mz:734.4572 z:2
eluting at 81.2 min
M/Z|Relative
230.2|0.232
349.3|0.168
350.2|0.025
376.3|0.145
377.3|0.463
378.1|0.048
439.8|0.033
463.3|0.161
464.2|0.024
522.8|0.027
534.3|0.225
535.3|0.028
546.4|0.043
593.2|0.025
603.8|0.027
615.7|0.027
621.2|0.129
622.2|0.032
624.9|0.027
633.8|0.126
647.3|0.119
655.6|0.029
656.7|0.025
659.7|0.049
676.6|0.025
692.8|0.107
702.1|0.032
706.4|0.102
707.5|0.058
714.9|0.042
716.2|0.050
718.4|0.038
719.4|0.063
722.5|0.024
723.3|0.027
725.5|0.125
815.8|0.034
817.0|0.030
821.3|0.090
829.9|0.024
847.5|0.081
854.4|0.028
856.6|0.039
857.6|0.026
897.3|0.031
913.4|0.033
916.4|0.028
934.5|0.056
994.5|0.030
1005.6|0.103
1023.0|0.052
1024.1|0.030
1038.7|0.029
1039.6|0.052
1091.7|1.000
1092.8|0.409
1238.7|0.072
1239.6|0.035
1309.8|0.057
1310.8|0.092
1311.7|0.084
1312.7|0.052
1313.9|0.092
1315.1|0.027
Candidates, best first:
* (tmt)-FPFISLASK(tmt) (confidence 99%)
Precursor error: +6.5 ppm | Organism: Homo sapiens
Peak identities: 1091.7 = y8, 377.3 = b1, 1092.8 = y8 isotope, 534.3 = y3, 349.3 = a1, 463.3 = y2, 376.3 = y1, 621.2 = b3, 725.5 = prec-H2O^2, 647.3 = y4, 1005.6 = b7, 706.4 = a4, 821.3 = b5, 847.5 = y6, 934.5 = b6, 378.1 = b1 isotope, 546.4 = y8^2, 622.2 = b3 isotope, 535.3 = y3 isotope, 464.2 = y2 isotope

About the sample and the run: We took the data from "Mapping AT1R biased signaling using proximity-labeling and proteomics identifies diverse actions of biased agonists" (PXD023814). Species of origin: Homo sapiens. Sample details: material: cells (streptavidin-enriched proximity-labeled proteins); genotype: doxycycline-inducible AT1R-APEX overexpression; extract: biotin-streptavidin enrichment; method: TMT multiplexed labeling, Orbitrap. Protein digestion was performed with trypsin. The fragmentation method was CID. The fragment scans are low resolution (about ±0.5 m/z).